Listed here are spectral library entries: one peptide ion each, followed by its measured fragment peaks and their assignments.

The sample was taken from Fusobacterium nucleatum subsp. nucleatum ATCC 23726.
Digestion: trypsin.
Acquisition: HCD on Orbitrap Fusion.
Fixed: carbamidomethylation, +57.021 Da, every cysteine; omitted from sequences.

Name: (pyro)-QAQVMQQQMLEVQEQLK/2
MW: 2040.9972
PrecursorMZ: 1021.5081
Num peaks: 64
159.092 9
173.453 12
183.113 10
187.108 19
197.129 7
200.140 16
215.103 20
228.134 16
240.098 7
243.134 6
248.161 17
257.125 7
258.109 8
258.161 8
260.107 8
260.197 8 y2
261.124 9
283.141 6 a3
285.156 8
311.136 100 b3
311.172 12
339.203 7
354.178 8
361.245 13
362.172 20
368.157 12 internal-QEQ-H2O
371.139 8
371.229 7 y3-NH3
372.189 8
374.208 9
382.209 34 a4
386.168 7 internal-QEQ
388.165 9 internal-MQQ
388.256 8 y3
410.204 61 b4
467.262 8
473.276 7
499.199 8
499.290 6 y4-H2O
517.299 13 y4
541.245 12 b5
604.367 12
628.332 15 y5-NH3
645.358 17 y5
656.327 15
675.406 7
727.364 11
732.427 43
744.427 18 y6
769.410 7
845.511 24
873.469 19 y7
958.596 7
986.552 14 y8
1102.580 16
1108.643 7
1109.645 8
1117.595 14 y9
1130.575 20
1201.611 14
1228.627 7 y10-NH3
1245.653 7 y10
1331.718 7
1356.688 7 y11-NH3
Estimated confidence: 0.99

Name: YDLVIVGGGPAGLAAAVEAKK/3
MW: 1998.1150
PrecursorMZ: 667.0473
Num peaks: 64
169.098 70
172.072 31 internal-GGG
183.150 33
185.165 59
199.108 23
199.181 16
201.124 68
211.145 19
213.160 44
226.119 22 internal-GPA
227.103 39
229.119 33
233.093 21
251.103 30 a2
279.099 100 b2
282.182 43
290.115 19
328.188 19 internal-DLV
340.162 18
346.246 19 y3
387.131 21
392.183 99 b3
397.210 32
455.215 21
463.257 19 a4
475.289 23 y4
491.252 26 b4
503.321 17
525.269 27
553.318 21
563.338 25 y12++
574.358 16 y5
610.317 17
610.819 18
624.339 18
645.396 27 y6
648.870 23 y15++
683.385 24
698.406 17 y16++
711.370 62
716.433 46 y7
754.460 17
765.419 21
773.444 16
782.455 39
787.470 77 y8
824.454 72
869.487 20
880.445 26
881.525 15
895.480 20
900.555 27 y9
901.545 15
937.538 47
957.576 74 y10
968.558 21
993.528 28
1008.576 36
1028.607 26 y11
1105.627 27
1122.571 15
1125.665 24 y12
1219.625 41
1296.730 36 y15
Estimated confidence: 0.99

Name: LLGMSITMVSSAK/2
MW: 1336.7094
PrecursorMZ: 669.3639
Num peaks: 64
120.081 9
129.102 17 y1-H2O
130.086 9 y1-NH3
136.076 7
147.113 17 y1
159.092 6
161.074 3 internal-GM-CO
171.113 4 internal-LG
172.116 5
173.129 10
173.453 12
187.108 4 internal-VS
189.069 4 internal-GM
199.181 100 a2
200.140 4 y2-H2O
201.124 10 y2-NH3
204.135 4
215.139 6 internal-IT
217.137 15
218.150 6 y2
219.150 4
227.176 32 b2
233.096 6 internal-TM
245.132 4
258.091 4 internal-GMS-H2O
260.197 5
276.102 6 internal-GMS
284.161 8 internal-SIT-H2O
284.197 45 b3
296.197 3
302.172 9 internal-SIT
305.183 16 y3
316.115 6
332.165 5 internal-MSI
339.240 7
353.219 4
371.175 8
389.187 3 internal-LGMS
392.215 36 y4
415.202 7
433.212 4 internal-MSIT
452.251 4
472.223 5
491.284 21 y5
514.270 5
594.295 7
603.264 5
608.341 4
622.325 16 y6
702.333 3
723.372 41 y7
736.366 4
766.349 5
836.457 15 y8
879.434 4
923.488 34 y9
937.440 4
1022.530 4
1050.524 4
1054.530 6 y10
1093.540 6 y11-H2O
1111.550 46 y11
1138.624 6
1224.634 5 y12
Estimated confidence: 0.99

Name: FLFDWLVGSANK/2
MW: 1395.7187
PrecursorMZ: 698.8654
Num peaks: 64
121.084 6
129.102 23 y1-H2O
130.086 9 y1-NH3
136.076 13
147.113 15 y1
149.157 8
149.166 13
149.176 18
149.185 11
149.193 6
159.092 19 imm(W)
171.113 8
173.456 11
175.119 7
185.165 7
186.087 7 internal-AN
187.072 7
187.108 6
200.103 6
200.139 6
201.123 8
212.103 6
215.140 6
218.150 6
226.119 8
228.134 6
233.165 100 a2
244.129 8 y2-NH3
247.144 8
254.150 7
261.159 41 b2
263.103 6 internal-FD
273.127 14
282.145 8
298.140 6
300.155 9
300.172 8 internal-WL
302.114 15 internal-DW
311.172 9
330.149 24
332.193 10 y3
376.188 6 internal-LFD
382.210 9
415.198 13 internal-DWL
419.227 12 y4
424.258 6
427.230 6
443.235 6
449.183 23 internal-FDW
476.247 48 y5
495.293 7
500.255 10
514.300 17
562.268 10 internal-LFDW
573.283 6
575.316 37 y6
688.400 21 y7
744.465 9
760.378 7
857.549 12
874.480 18 y8
889.423 7
989.508 15 y9
1136.574 21 b10
Estimated confidence: 0.99

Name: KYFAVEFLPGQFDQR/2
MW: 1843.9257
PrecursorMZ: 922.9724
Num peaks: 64
147.113 8
155.118 6
171.113 5 internal-AV
173.449 18
173.458 13
175.119 16 y1
183.149 17 internal-LP-CO
186.124 8
199.181 11
211.144 9 internal-LP
214.119 10
219.113 8 internal-FA
227.175 7
228.135 8
231.150 7
247.144 7
264.171 6 a2
274.155 11 b2-H2O
277.119 10 internal-EF
283.143 13 internal-PGQ
286.152 8 y2-NH3
292.166 6 b2
300.156 6 internal-AVE
303.178 90 y2
311.139 10 internal-YF
318.182 6 internal-FAV
376.187 5 internal-VEF
382.177 14 internal-YFA
390.202 6 internal-EFL
411.240 5 a3
421.224 12 b3-H2O
439.235 11 b3
447.226 8 internal-FAVE
471.781 6
472.282 6
482.278 7 a4
510.272 11 b4
545.238 7 internal-PGQFD
581.346 13 a5
609.341 11 b5
732.416 7
738.388 6 b6
750.355 7 y6
787.376 5
813.449 5
830.382 11 y7-NH3
847.408 100 y7
885.450 5 b7
942.555 5
943.557 7
960.493 26 y8
1086.561 6
1107.560 45 y9
1201.588 5
1202.590 5
1203.592 6
1218.595 6 y10-H2O
1236.604 48 y10
1238.635 8
1301.664 5
1335.672 25 y11
1406.710 23 y12
1553.778 21 y13
1716.845 8 y14
Estimated confidence: 0.99